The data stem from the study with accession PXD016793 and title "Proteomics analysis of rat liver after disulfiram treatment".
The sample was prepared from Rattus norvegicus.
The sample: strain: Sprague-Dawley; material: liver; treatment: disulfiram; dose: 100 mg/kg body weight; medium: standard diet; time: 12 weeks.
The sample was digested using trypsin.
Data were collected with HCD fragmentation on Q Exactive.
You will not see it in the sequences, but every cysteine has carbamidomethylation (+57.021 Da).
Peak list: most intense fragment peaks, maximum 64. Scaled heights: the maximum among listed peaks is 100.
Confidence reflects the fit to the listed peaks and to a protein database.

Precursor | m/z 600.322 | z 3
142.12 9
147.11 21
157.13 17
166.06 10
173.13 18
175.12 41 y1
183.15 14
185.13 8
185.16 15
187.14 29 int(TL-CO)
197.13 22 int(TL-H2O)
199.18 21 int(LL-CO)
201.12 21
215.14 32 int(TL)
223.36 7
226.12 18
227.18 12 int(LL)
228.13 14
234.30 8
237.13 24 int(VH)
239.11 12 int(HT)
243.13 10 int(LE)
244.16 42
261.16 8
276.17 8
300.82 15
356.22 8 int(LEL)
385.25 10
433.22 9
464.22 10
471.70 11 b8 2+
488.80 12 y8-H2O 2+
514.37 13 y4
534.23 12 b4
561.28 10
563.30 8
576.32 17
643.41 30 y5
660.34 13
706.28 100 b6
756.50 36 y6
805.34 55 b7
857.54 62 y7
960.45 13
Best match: DRFDGDVHTLELLLR
Confidence: 99%
PTMs: none
Explained intensity: 61%
Bond coverage: 8 of 14
Taxon: Rattus norvegicus